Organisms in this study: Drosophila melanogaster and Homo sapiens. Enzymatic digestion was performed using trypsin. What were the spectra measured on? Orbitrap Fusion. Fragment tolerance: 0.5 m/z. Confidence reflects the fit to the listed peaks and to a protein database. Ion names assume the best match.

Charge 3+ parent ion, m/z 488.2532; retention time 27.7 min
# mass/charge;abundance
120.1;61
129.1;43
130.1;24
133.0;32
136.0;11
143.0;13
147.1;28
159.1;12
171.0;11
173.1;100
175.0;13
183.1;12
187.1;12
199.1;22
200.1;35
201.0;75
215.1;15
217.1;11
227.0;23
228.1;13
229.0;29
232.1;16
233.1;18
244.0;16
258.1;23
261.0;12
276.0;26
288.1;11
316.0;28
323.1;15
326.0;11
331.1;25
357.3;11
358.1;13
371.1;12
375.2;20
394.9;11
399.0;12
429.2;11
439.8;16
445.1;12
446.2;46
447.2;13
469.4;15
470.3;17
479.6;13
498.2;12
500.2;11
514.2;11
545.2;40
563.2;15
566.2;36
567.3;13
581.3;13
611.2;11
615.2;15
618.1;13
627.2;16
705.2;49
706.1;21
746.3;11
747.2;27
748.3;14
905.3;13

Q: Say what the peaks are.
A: 147.1: y1, 276.0: y2, 375.2: y3, 446.2: y4, 545.2: y5, 705.2: y6, 905.3: y8, 201.0: b2, 316.0: b3, 323.1: b6²⁺, 129.1: y1-H2O, 258.1: y2-H2O, 358.1: y3-NH3, 627.2: b6-H2O, 173.1: a2, 288.1: a3, 447.2: y4 iso1, 706.1: y6 iso1

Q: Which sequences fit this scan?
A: SIDLESLC(+57.02)VAVEK
Confidence in the match: 0.99

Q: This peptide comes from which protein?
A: Exosome complex component RRP45 (Rrp45, Q8T4A9, Drosophila melanogaster), residues 121 to 133.

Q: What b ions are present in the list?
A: b2, b3 and b6.